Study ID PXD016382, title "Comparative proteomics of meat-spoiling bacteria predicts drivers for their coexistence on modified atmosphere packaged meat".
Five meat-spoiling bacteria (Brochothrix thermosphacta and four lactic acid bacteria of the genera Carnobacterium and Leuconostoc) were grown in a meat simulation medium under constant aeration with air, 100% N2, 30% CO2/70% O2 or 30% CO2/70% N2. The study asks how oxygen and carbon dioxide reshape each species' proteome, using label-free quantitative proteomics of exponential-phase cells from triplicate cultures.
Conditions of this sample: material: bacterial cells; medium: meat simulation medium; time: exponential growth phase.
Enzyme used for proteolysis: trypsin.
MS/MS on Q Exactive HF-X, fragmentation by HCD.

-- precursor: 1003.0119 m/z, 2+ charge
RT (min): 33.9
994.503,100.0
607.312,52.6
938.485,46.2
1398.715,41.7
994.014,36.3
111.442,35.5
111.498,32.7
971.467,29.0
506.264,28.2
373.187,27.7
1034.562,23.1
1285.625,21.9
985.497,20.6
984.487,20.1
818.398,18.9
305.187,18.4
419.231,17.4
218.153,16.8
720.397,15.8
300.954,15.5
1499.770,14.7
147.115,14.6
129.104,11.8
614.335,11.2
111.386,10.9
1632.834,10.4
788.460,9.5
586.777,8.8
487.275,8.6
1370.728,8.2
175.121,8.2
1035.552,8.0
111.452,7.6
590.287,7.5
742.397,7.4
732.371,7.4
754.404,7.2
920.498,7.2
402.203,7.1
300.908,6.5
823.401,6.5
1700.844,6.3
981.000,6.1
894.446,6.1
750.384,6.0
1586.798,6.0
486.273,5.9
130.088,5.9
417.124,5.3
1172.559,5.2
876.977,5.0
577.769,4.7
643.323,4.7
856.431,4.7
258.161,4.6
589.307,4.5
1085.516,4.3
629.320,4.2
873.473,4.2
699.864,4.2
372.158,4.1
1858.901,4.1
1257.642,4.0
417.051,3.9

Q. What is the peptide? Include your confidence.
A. RTDLQQNDNSLITSNSAK
Est. probability: 99%

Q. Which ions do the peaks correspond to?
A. 147.12 y1 | 218.15 y2 | 305.19 y3 | 419.23 y4 | 506.26 y5 | 607.31 y6 | 720.40 y7 | 1034.56 y10 | 1632.83 y15 | 258.16 b2 | 373.19 b3 | 486.27 b4 | 614.34 b5 | 742.40 b6 | 856.43 b7 | 971.47 b8 | 1085.52 b9 | 1172.56 b10 | 586.78 b10^2 | 1285.63 b11 | 643.32 b11^2 | 1398.72 b12 | 699.86 b12^2 | 1499.77 b13 | 750.38 b13^2 | 1586.80 b14 | 1700.84 b15 | 894.45 b16^2 | 1858.90 b17 | 129.10 y1-H2O | 130.09 y1-NH3 | 402.20 y4-NH3 | 589.31 y6-H2O | 590.29 y6-NH3 | 577.77 b10-H2O^2 | 1257.64 a11 | 1370.73 a12 | 994.01 p-H2O^2 | 994.50 p-NH3^2

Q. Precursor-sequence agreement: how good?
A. With a calculated m/z of 1003.0009, the error comes to +11.0 ppm.

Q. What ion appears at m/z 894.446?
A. What appears at m/z 894.446 is b16^2, namely the first 16 residues (RTDLQQNDNSLITSNS), charge 2+.

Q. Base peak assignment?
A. mz=994.503; ion=p-NH3^2; description=the whole peptide after loss of ammonia